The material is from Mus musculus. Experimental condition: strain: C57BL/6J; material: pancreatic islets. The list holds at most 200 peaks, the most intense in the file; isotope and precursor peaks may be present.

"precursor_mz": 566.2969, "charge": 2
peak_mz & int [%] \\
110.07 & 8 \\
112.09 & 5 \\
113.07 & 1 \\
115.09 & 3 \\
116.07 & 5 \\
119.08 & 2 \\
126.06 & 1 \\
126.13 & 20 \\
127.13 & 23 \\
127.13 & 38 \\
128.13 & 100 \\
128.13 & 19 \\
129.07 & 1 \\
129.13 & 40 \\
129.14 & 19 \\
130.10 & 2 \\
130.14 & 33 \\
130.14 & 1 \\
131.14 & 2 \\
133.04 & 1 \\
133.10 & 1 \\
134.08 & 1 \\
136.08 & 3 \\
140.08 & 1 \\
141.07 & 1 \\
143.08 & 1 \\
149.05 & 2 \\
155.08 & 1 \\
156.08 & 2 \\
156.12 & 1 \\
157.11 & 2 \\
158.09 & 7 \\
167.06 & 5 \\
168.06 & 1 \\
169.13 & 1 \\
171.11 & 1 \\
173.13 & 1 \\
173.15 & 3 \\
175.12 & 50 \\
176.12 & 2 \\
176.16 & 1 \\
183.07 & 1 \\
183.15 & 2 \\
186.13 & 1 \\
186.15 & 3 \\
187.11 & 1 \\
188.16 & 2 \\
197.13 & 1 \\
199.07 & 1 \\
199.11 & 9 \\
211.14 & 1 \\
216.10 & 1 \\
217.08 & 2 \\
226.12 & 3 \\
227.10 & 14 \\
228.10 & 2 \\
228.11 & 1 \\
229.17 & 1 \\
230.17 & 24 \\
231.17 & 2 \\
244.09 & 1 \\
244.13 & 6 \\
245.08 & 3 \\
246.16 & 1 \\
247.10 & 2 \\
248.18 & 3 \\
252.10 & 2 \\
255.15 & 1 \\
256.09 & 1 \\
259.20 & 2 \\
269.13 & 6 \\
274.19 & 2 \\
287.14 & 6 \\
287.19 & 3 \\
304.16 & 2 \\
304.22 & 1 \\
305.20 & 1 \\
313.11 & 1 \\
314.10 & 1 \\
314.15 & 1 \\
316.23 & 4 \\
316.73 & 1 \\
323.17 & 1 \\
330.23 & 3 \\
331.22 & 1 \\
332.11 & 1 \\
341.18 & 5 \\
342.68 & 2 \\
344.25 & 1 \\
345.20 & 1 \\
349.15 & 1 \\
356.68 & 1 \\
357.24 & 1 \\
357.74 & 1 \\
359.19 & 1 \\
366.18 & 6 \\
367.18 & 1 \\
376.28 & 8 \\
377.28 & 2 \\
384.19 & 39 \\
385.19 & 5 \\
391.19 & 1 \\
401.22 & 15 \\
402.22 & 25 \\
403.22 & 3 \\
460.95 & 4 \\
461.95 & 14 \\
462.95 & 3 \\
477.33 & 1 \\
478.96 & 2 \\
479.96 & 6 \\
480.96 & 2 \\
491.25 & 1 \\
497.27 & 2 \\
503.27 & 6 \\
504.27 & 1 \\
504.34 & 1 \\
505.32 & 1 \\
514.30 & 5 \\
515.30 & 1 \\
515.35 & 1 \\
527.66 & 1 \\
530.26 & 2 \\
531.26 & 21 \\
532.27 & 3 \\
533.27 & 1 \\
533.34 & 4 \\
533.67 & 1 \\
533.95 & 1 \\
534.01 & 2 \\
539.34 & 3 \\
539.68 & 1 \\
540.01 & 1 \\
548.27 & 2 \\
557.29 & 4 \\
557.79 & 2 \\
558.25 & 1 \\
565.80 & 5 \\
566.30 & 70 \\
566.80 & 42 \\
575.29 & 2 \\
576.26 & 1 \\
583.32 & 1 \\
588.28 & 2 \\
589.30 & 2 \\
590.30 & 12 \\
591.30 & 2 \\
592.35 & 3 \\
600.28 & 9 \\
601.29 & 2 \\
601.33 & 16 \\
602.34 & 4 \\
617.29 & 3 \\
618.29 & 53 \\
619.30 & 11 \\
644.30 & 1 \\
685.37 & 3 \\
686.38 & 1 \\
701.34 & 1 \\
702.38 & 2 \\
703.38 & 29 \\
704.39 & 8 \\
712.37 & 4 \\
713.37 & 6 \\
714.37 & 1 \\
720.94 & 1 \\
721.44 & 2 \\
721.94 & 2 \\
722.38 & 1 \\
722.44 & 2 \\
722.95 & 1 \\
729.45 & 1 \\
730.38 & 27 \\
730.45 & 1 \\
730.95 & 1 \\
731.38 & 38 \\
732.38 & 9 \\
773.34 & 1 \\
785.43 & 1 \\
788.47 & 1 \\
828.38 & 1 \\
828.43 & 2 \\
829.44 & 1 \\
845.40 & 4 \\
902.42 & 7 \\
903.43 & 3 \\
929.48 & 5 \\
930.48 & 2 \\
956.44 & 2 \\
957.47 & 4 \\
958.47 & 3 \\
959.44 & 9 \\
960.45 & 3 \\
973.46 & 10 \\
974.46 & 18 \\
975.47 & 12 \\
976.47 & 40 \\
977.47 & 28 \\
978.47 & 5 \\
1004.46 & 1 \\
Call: (tmt)-GN(deam)ESLPER - 0.99
PTMs: a TMT 6/10/11-plex tag on the N-terminus and deamidation on N2; Theoretical neutral mass: 1130.5771 Da; Mass error: +1.9 ppm; Bonds covered: 7 of 7; Source protein: Cell adhesion molecule 4 (Cadm4, Q8R464); Organism: Mus musculus; Residues the ladder does not order: none
Annotation: 128.13 reporter; 566.30 p^2; 618.29 b(4); 175.12 y(1); 566.80 p^2 13C; 129.13 reporter; 384.19 y(3)-NH3; 731.38 b(5); 127.13 reporter; 130.14 reporter; 703.38 a(5); 730.38 y(6); 402.22 b(2); 230.17 tag ion; 127.13 reporter; 531.26 b(3); 126.13 reporter; 129.14 reporter; 128.13 reporter; 601.33 y(5); 401.22 y(3); 227.10 int(PE); 590.30 a(4); 619.30 b(4) 13C; 600.28 b(4)-H2O; 199.11 int(PE-CO); 732.38 b(5) 13C; 704.39 a(5) 13C; 158.09 y(1)-NH3; 503.27 a(3); 713.37 b(5)-H2O; 287.14 y(2)-NH3; 385.19 y(3)-NH3 13C; 929.48 a(7); 112.09 imm. R-NH3; 514.30 y(4); 602.34 y(5) 13C; 957.47 b(7); 712.37 y(6)-H2O; 845.40 y(7); 557.29 p-H2O^2; 245.08 int(N(deam)E); 958.47 b(7) 13C; 532.27 b(3) 13C; 403.22 b(2) 13C; 287.19 b(1); 828.43 b(6); 591.30 a(4) 13C; 176.12 y(1) 13C; 157.11 y(1)-H2O; 183.15 int(LP-CO); 601.29 b(4)-H2O 13C; 231.17 tag ion 13C; 557.79 p-H2O^2 13C; 930.48 a(7) 13C; 497.27 y(4)-NH3; 131.14 reporter; 304.16 y(2); 259.20 a(1); 217.08 int(ES); 314.10 int(N(deam)ES-H2O); 199.07 int(ES-H2O); 714.37 b(5)-H2O 13C; 211.14 int(LP); 583.32 y(5)-H2O; 332.11 int(N(deam)ES); 828.38 y(7)-NH3; 515.30 y(4) 13C; 130.14 reporter; 533.27 b(3) 13C2; 504.27 a(3) 13C; 228.11 int(PE) 13C; 829.44 b(6) 13C